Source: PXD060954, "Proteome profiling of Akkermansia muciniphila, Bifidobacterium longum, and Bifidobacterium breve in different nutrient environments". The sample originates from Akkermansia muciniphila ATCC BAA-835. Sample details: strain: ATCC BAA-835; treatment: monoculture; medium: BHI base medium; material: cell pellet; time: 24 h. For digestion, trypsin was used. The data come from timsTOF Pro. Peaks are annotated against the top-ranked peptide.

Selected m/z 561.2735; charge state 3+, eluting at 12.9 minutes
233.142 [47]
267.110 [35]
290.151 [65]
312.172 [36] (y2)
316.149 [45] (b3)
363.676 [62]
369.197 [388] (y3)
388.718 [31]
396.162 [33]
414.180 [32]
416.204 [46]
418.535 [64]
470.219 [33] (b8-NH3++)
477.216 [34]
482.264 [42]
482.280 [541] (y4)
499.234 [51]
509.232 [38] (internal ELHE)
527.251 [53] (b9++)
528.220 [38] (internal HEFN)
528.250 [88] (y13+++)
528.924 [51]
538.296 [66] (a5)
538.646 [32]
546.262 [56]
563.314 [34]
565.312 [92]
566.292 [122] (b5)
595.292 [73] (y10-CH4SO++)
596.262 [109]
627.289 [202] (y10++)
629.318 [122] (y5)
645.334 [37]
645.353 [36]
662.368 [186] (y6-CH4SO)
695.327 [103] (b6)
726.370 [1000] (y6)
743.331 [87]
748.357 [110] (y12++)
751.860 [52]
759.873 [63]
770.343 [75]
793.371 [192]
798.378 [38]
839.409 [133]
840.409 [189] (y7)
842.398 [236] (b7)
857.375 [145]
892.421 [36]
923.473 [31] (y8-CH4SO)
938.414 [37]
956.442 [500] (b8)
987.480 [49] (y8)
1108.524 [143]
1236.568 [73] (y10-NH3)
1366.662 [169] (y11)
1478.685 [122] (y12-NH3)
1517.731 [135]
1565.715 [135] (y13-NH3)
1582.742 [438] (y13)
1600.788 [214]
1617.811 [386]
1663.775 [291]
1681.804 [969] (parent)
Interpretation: VSELHEFNPM[Oxidation]LGHR
P(correct): 99%
Modified residues: oxidation on M10
Share of listed intensity explained: 67%
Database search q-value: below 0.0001
From protein: Pyruvate, phosphate dikinase (Amuc_1974, B2UNS1)
Position in protein: 692-705
Species: Akkermansia muciniphila
Neutral mass: 1680.799 Da
Order not fixed by the main ion series: H13-R14